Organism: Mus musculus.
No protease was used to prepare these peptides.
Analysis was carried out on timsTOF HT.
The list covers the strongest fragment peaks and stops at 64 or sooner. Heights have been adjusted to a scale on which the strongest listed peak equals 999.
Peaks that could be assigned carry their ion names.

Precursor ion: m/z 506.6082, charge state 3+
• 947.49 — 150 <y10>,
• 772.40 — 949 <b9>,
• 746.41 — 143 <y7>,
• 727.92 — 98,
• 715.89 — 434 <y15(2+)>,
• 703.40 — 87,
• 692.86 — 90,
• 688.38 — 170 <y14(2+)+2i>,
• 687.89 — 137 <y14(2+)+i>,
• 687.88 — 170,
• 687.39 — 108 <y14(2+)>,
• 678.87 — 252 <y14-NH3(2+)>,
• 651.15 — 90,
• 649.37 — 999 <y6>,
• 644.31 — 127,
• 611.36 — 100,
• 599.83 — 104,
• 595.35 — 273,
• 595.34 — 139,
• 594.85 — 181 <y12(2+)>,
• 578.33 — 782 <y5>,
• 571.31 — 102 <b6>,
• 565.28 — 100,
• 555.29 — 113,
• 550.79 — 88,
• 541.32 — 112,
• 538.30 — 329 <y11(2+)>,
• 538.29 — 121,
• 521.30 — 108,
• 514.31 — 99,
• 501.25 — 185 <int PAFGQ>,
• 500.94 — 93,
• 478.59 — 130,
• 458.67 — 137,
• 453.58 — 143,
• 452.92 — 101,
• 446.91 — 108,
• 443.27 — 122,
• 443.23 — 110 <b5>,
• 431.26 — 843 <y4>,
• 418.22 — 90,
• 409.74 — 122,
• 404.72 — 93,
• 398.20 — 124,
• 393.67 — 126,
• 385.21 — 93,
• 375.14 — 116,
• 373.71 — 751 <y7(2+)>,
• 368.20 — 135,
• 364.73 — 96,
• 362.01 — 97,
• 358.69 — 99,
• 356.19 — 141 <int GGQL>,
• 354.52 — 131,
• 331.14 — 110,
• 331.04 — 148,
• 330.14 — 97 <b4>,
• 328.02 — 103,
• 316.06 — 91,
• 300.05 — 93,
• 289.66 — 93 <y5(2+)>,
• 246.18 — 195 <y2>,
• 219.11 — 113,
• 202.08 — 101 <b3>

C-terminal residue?
Lysine, K.

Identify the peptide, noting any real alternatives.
{"SGGQLKSGGPAFGQVK": 0.99}

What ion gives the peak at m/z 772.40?
At m/z 772.40 the ion is b9, which denotes the first 9 residues (SGGQLKSGG), charge 1+.